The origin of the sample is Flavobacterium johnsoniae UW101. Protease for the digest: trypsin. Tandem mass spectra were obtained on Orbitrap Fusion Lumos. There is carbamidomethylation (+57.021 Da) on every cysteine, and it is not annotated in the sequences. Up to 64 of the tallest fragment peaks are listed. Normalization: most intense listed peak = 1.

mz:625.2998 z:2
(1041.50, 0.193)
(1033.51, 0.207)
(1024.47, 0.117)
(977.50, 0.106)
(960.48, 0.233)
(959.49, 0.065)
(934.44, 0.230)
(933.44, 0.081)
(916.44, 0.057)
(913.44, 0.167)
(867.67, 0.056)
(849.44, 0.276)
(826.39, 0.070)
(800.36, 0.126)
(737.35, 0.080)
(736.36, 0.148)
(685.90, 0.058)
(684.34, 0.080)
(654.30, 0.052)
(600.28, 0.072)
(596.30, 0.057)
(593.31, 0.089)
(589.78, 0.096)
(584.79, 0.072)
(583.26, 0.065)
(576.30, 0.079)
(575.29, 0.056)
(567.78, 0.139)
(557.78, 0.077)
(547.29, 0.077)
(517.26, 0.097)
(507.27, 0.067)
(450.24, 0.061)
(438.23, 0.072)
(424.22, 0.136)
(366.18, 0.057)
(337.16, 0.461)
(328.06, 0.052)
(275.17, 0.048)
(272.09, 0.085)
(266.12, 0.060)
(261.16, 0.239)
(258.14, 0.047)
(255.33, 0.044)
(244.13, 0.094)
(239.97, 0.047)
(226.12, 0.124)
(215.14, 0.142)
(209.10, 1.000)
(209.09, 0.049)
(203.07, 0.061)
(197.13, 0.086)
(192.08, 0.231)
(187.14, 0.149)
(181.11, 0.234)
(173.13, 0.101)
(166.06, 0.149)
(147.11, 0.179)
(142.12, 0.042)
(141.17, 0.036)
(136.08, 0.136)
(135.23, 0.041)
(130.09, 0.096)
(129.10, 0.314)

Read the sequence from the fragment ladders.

Precursor neutral mass is 1248.585 Da (m/z 625.2998, charge state 2+).

From a start of water plus a proton (19.018), the y ions read from the C-terminal end:
y1 147.11: +128.09 = K
y2 261.16: +114.05 = N
y3 424.22: +163.06 = Y
y5 596.30: +172.08 = perhaps A + T (order unknown)
y7 800.36: +204.06 = perhaps G + M(+15.99) (order unknown)
y8 913.44: +113.08 = L/I
y9 1041.50: +128.06 = Q
How far from the last y ion to MH+? 208.09 = perhaps A + H (order unknown)

Reading the b ions from the N-terminus, with a proton (1.007) as the start:
b2 209.10: +208.09 = perhaps A + H (order unknown)
b3 337.16: +128.06 = Q
b4 450.24: +113.08 = L/I
b5 507.27: +57.03 = G
b6 654.30: +147.03 = M(+15.99)
b8 826.39: +172.09 = perhaps A + T (order unknown)
From the end of the b ladder to the whole peptide (MH+, less water): 405.19 = an unresolved gap

Result: [gap 208.09]QLGM(+15.99)[gap 172.09]YNK, incomplete where a mass is shown. I and L are not distinguished.

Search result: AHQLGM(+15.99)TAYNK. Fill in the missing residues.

208.09 Da is AH, whose residues add up to 208.096.
172.09 Da is TA, whose residues add up to 172.085.
Calculated mass 1248.592 Da; observed 1248.585 Da.

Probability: 99%
Marked peaks: 129.10 y1-H2O | 130.09 y1-NH3 | 136.08 immonium Y | 147.11 y1 | 181.11 a2 | 209.10 b2 | 244.13 y2-NH3 | 261.16 y2 | 266.12 internal HQ | 337.16 b3 | 424.22 y3 | 450.24 b4 | 507.27 b5 | 557.78 y10-CH4SO^2 | 589.78 y10^2 | 593.31 precursor-CH4SO^2 | 596.30 y5 | 654.30 b6 | 736.36 y7-CH4SO | 737.35 b7-H2O | 800.36 y7 | 826.39 b8 | 849.44 y8-CH4SO | 913.44 y8 | 977.50 y9-CH4SO | 1024.47 y9-NH3 | 1041.50 y9